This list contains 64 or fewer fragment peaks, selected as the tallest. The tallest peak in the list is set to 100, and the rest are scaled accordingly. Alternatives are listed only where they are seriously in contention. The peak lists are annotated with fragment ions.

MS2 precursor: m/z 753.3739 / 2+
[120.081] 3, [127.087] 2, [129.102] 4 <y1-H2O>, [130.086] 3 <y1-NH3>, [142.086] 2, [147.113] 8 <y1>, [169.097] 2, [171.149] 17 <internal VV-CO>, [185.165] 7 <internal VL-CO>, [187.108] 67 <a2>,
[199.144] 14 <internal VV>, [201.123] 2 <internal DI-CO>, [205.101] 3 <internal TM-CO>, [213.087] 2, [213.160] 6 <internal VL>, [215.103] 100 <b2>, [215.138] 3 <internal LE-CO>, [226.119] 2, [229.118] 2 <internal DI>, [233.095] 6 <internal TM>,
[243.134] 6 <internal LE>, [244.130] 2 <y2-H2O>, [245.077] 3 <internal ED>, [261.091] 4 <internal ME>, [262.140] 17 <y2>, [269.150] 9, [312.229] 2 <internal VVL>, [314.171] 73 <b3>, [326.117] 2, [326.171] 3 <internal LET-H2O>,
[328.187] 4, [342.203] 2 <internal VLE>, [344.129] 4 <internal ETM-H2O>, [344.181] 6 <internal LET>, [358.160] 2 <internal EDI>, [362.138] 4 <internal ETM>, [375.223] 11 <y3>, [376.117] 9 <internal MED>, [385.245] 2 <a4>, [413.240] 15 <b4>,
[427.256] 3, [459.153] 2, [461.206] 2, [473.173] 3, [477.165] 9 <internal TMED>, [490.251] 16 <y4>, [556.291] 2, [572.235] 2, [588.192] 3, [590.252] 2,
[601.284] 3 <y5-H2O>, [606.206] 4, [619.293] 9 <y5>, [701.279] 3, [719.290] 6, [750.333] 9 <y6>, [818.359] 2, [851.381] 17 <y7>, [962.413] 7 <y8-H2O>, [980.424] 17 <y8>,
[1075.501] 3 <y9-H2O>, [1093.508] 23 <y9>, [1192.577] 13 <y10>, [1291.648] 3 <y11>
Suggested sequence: DVVVLETMEDIDK (99%)
PTMs: none; Calculated mass: 1504.7331 Da; Matched intensity: 90%; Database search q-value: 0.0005; Stretches of unproven order: D1-V2

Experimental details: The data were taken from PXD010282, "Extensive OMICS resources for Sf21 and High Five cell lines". The study's record names Spodoptera frugiperda and Trichoplusia ni. Sample details: strain: Sf21; material: cells; extract: tryptic peptides, high pH reversed-phase prefractionated; method: MaxQuant Andromeda peak list, HCD FTMS. Digested with trypsin. Peaks come from MaxQuant's processed lists, in which most multiply charged fragments are given as 1+.